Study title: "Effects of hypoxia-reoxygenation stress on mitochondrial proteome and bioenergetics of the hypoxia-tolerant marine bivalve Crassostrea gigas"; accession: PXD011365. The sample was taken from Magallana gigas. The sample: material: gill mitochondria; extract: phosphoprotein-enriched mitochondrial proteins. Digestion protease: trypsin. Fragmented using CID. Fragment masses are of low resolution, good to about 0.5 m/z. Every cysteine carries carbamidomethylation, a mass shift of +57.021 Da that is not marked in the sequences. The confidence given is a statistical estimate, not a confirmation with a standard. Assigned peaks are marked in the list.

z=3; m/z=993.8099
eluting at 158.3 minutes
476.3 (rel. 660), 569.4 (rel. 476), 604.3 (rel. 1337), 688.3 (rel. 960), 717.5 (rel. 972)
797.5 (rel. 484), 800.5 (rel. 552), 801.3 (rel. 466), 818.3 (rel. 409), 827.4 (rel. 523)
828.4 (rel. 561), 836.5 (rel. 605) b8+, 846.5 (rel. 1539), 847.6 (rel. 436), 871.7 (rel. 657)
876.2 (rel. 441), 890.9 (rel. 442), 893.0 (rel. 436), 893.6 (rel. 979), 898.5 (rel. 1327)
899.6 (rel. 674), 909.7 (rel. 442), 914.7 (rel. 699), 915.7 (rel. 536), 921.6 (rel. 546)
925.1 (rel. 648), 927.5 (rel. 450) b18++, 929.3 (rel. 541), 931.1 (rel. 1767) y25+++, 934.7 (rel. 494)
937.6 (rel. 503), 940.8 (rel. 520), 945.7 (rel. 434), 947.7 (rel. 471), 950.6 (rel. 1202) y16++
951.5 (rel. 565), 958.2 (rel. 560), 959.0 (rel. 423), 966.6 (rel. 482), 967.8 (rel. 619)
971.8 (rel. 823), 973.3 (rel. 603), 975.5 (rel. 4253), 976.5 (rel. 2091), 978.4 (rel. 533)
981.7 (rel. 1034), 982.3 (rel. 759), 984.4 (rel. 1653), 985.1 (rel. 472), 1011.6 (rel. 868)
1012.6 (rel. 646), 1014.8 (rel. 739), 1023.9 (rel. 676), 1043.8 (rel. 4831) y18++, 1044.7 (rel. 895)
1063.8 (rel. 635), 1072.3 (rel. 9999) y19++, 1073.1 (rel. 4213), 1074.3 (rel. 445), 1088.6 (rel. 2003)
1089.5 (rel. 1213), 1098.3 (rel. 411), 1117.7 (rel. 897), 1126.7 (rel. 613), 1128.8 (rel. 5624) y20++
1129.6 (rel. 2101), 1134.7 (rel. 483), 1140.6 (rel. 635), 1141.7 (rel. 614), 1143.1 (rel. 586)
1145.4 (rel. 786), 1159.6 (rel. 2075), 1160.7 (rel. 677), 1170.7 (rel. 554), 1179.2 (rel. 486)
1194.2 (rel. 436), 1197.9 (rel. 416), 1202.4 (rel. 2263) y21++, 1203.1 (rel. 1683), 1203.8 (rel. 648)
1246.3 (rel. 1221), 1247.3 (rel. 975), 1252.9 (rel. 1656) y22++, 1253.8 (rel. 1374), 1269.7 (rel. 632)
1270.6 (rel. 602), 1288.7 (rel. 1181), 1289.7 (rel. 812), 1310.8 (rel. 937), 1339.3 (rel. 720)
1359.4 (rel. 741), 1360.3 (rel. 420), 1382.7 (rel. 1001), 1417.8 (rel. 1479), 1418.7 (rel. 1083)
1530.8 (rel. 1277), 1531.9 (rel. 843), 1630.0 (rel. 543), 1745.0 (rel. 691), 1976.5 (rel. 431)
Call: STNGDTFLGGEDFDNALVTFLANEFKR isolated at M+1
Confidence: 70%
Alternatives: STNGDTFLGGEDFDNALVTFLAN(+0.98)EFKR [5%]; STN(+0.98)GDTFLGGEDFDNALVTFLANEFKR [5%]
Precursor neutral mass: 2978.408 Da (M+1 peak)